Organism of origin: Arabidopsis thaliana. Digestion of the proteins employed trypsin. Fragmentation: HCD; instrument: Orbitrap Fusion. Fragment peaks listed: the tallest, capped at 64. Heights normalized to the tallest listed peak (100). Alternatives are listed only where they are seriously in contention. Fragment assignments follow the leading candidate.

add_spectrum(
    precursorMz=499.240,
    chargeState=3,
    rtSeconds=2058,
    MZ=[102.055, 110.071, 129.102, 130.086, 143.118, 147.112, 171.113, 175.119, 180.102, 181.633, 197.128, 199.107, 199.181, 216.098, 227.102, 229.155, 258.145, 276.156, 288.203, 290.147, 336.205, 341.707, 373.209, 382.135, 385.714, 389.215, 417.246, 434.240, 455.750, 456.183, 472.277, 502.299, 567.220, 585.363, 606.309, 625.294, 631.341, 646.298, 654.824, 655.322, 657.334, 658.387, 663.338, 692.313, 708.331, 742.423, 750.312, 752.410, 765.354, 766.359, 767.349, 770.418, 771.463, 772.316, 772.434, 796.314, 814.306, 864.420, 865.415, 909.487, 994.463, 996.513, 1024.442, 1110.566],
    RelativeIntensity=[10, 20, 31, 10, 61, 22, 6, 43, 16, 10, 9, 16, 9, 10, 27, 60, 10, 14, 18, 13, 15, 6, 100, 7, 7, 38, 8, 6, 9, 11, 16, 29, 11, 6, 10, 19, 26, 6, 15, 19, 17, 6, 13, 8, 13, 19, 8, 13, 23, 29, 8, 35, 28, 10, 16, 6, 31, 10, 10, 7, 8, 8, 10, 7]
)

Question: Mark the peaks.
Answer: {"y3": 373.209, "y1-H2O": 129.102, "b7": 814.306, "y1": 147.112, "immonium H": 110.071, "y4": 472.277, "y2": 276.156, "b8++": 456.183, "immonium E": 102.055, "b9": 1024.442, "y2-H2O": 258.145, "y1-NH3": 130.086, "b2-CH4SO": 197.128, "b7-CH4SO": 750.312, "int DHE": 382.135, "y5": 585.363, "y6++": 341.707}

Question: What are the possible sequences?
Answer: {"LM[+15.9949]DHEDGPLVPEK": 0.99}
Probable second peptide in the scan: VVHQEGDVEIVDR, 3+, precursor 498.92. Ions: y1 175.119, y2 290.147, b3 336.205, y3 389.215, y4 502.299, y5 631.341, b7 765.354, b8 864.420